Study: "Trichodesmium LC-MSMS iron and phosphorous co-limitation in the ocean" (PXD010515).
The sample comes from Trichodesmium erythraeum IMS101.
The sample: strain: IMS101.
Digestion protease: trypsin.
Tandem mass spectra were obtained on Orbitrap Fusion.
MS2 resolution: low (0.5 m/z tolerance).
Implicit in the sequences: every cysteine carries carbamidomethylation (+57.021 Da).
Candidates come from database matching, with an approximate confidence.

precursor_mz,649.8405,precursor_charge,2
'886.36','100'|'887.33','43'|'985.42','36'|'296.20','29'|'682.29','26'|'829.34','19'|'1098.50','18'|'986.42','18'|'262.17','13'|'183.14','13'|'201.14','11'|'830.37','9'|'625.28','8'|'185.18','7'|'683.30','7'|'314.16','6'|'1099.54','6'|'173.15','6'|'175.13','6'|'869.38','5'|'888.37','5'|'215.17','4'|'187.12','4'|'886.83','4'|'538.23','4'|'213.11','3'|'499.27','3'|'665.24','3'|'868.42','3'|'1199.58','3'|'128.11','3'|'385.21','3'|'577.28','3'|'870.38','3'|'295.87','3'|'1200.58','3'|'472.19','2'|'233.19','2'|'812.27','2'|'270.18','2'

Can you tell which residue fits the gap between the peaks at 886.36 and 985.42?
That is a gap of 99.06, so it matches valine (V) (residue mass 99.07).

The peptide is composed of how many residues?
The peptide is 12 residues long.

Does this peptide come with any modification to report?
No, none.

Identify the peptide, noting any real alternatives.
VTLVGFGSFESR
Conf.: 99%
Next best: nothing close

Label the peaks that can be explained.
- 173.15: a2
- 175.13: y1
- 183.14: b2-H2O
- 201.14: b2
- 262.17: y2
- 296.20: b3-H2O
- 314.16: b3
- 385.21: a4
- 538.23: y4
- 625.28: y5
- 665.24: y6-NH3
- 682.29: y6
- 683.30: y6 13C
- 812.27: y7-NH3
- 829.34: y7
- 830.37: y7 13C
- 868.42: y8-H2O
- 869.38: y8-NH3
- 870.38: y8-NH3 13C
- 886.36: y8
- 985.42: y9
- 986.42: y9 13C
- 1098.50: y10
- 1099.54: y10 13C
- 1199.58: y11
- 1200.58: y11 13C

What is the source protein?
Bacterial nucleoid protein Hbs (Tery_1610, Q115D5), residues 42 to 53.

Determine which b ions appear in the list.
b2 and b3.

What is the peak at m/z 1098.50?
m/z 1098.50 is y10: the last 10 residues (LVGFGSFESR), charge 1+.